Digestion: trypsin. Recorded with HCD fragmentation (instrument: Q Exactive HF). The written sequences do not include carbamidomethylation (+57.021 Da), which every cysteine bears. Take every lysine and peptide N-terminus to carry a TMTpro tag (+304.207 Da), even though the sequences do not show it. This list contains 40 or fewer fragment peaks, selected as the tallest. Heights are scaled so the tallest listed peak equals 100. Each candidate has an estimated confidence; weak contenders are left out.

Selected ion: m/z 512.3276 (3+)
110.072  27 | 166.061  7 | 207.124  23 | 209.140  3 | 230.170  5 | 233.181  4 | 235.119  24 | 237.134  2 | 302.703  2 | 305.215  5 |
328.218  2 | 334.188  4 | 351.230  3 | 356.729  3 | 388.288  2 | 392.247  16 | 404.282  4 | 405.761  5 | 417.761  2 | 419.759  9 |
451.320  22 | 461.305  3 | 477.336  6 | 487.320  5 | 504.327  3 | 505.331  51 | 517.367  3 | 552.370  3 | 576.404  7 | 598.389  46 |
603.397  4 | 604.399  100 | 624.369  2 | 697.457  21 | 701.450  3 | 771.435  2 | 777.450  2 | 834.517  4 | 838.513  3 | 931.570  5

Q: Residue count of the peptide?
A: Residues: 8.

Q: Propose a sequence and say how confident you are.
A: SIVPHVFK
Match confidence: high, 99%
Could also be: -

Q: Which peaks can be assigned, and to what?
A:
  110.072 H immonium
  207.124 internal PH-CO
  209.140 internal HV-CO
  235.119 internal PH
  237.134 internal HV
  305.215 intact tag
  334.188 internal VPH
  392.247 b(1)
  417.761 y(4)^2
  419.759 b(5)^2
  451.320 y(1)
  477.336 a(2)
  487.320 b(2)-H2O
  505.331 b(2)
  576.404 a(3)
  598.389 y(2)
  604.399 b(3)
  697.457 y(3)
  701.450 b(4)
  834.517 y(4)
  838.513 b(5)
  931.570 y(5)

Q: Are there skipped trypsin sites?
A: No.

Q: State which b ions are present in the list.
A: b1, b2, b3, b4 and b5.